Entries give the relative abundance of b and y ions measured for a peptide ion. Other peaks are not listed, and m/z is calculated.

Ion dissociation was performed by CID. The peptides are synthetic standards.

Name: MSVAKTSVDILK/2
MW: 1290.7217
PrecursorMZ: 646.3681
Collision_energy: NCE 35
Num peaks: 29
219.080 40 b2
260.197 100 y2
309.668 20 b6++
318.148 140 b3
373.281 350 y3
388.232 10 y7++
389.185 120 b4
452.279 70 y8++
460.231 60 b9++
487.798 60 y9++
488.308 230 y4
516.773 50 b10++
517.280 230 b5
537.332 310 y10++
573.315 20 b11++
580.848 260 y11++
587.376 100 y5
618.328 200 b6
674.408 270 y6
705.360 100 b7
775.456 999 y7
804.428 110 b8
903.551 460 y8
919.455 529 b9
974.588 410 y9
1032.539 270 b10
1073.656 80 y10
1145.623 230 b11
1160.688 60 y11

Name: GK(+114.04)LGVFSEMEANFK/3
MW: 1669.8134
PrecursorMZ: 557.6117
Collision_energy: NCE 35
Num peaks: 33
207.129 10 b3++
285.174 10 b5++
294.181 160 y2
300.167 110 b2
304.656 30 y5++
358.708 120 b6++
370.176 280 y6++
402.224 180 b7++
408.224 340 y3
413.251 130 b3
434.697 110 y7++
466.745 609 b8++
470.272 70 b4
478.213 490 y8++
479.261 609 y4
532.266 759 b9++
551.747 160 y9++
569.341 400 b5
596.787 360 b10++
601.282 50 y10++
608.304 999 y5
629.792 80 y11++
632.306 160 b11++
686.334 120 y12++
689.327 220 b12++
716.409 380 b6
739.344 889 y6
762.861 150 b13++
803.441 100 b7
868.387 240 y7
932.484 160 b8
955.419 110 y8
1063.524 10 b9

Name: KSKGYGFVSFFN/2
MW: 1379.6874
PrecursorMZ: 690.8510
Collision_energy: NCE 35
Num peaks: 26
216.134 64 b2
280.129 404 y2
344.229 85 b3
384.706 21 b7++
401.251 42 b4
427.198 85 y3
434.240 21 b8++
477.756 21 b9++
514.230 106 y4
551.290 298 b10++
564.314 213 b5
583.287 42 y10++
613.298 149 y5
621.336 85 b6
624.824 808 b11++
626.803 85 y11++
768.404 404 b7
817.388 42 y7
867.472 999 b8
954.504 404 b9
980.451 42 y8
1037.473 85 y9
1101.573 701 b10
1165.568 85 y10
1248.641 149 b11
1252.600 255 y11

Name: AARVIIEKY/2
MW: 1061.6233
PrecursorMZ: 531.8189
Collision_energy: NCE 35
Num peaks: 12
182.081 50 y1
299.183 30 b3
310.176 130 y2
398.251 20 b4
439.219 60 y3
441.282 70 b8++
511.335 210 b5
552.303 40 y4
624.419 509 b6
753.462 999 b7
764.455 10 y6
881.557 150 b8